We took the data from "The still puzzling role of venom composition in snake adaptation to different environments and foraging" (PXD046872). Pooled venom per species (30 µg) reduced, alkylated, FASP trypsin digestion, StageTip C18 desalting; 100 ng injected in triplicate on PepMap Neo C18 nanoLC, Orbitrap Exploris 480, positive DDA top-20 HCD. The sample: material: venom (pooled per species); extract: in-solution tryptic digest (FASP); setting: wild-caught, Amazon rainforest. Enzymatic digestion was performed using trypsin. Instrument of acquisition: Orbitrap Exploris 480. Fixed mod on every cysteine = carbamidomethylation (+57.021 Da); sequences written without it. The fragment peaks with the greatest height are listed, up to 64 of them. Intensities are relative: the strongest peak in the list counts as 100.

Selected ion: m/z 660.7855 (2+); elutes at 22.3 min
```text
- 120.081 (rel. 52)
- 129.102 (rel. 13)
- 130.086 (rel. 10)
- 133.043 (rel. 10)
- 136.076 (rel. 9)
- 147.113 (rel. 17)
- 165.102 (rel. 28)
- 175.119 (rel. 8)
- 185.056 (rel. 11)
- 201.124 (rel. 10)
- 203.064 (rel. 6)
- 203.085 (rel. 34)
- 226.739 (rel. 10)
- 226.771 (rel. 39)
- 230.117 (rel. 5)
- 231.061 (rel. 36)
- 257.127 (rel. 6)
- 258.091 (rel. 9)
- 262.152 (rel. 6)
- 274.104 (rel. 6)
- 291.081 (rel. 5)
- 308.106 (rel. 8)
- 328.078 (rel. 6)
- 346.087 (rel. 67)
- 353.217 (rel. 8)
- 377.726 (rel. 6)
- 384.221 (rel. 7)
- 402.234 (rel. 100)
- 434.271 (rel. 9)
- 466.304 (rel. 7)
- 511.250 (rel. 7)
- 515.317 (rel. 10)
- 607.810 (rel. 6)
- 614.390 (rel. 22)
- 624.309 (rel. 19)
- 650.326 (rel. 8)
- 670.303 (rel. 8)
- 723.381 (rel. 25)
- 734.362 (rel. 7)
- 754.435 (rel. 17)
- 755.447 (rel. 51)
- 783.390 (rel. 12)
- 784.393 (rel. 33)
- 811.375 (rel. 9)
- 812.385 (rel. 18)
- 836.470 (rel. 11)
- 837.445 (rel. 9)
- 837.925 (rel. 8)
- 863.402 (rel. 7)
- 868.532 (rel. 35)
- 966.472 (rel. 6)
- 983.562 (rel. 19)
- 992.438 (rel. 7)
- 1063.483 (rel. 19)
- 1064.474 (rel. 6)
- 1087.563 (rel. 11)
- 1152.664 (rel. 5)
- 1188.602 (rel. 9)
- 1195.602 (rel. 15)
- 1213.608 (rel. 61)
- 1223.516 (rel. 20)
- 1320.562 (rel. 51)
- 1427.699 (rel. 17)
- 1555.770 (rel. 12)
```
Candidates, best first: {"PCAEEDVKCGR": "85%"}
Mods: only the fixed ones
Monoisotopic mass: 1319.5598 Da
Precursor error: -2.6 ppm
Backbone bonds with an ion: 5 of 10
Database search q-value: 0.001
From protein: Snake venom metalloproteinase (A0A1L8D691)
Protein positions: 549-559
Peak labels:
```text
- 120.081 (rel. 52) <n/a>
- 129.102 (rel. 13) <n/a>
- 130.086 (rel. 10) <n/a>
- 133.043 (rel. 10) <Imm-C(cam)>
- 136.076 (rel. 9) <n/a>
- 147.113 (rel. 17) <n/a>
- 165.102 (rel. 28) <n/a>
- 175.119 (rel. 8) <y_1>
- 185.056 (rel. 11) <n/a>
- 201.124 (rel. 10) <n/a>
- 203.064 (rel. 6) <n/a>
- 203.085 (rel. 34) <n/a>
- 226.739 (rel. 10) <n/a>
- 226.771 (rel. 39) <n/a>
- 230.117 (rel. 5) <n/a>
- 231.061 (rel. 36) <n/a>
- 257.127 (rel. 6) <n/a>
- 258.091 (rel. 9) <b_2>
- 262.152 (rel. 6) <n/a>
- 274.104 (rel. 6) <n/a>
- 291.081 (rel. 5) <n/a>
- 308.106 (rel. 8) <n/a>
- 328.078 (rel. 6) <n/a>
- 346.087 (rel. 67) <n/a>
- 353.217 (rel. 8) <n/a>
- 377.726 (rel. 6) <n/a>
- 384.221 (rel. 7) <n/a>
- 402.234 (rel. 100) <n/a>
- 434.271 (rel. 9) <n/a>
- 466.304 (rel. 7) <n/a>
- 511.250 (rel. 7) <n/a>
- 515.317 (rel. 10) <n/a>
- 607.810 (rel. 6) <n/a>
- 614.390 (rel. 22) <n/a>
- 624.309 (rel. 19) <n/a>
- 650.326 (rel. 8) <n/a>
- 670.303 (rel. 8) <n/a>
- 723.381 (rel. 25) <n/a>
- 734.362 (rel. 7) <y_6>
- 754.435 (rel. 17) <n/a>
- 755.447 (rel. 51) <n/a>
- 783.390 (rel. 12) <n/a>
- 784.393 (rel. 33) <n/a>
- 811.375 (rel. 9) <n/a>
- 812.385 (rel. 18) <n/a>
- 836.470 (rel. 11) <n/a>
- 837.445 (rel. 9) <n/a>
- 837.925 (rel. 8) <n/a>
- 863.402 (rel. 7) <y_7>
- 868.532 (rel. 35) <n/a>
- 966.472 (rel. 6) <n/a>
- 983.562 (rel. 19) <n/a>
- 992.438 (rel. 7) <n/a>
- 1063.483 (rel. 19) <y_9>
- 1064.474 (rel. 6) <n/a>
- 1087.563 (rel. 11) <n/a>
- 1152.664 (rel. 5) <n/a>
- 1188.602 (rel. 9) <n/a>
- 1195.602 (rel. 15) <n/a>
- 1213.608 (rel. 61) <n/a>
- 1223.516 (rel. 20) <y_10>
- 1320.562 (rel. 51) <precursor>
- 1427.699 (rel. 17) <n/a>
- 1555.770 (rel. 12) <n/a>
```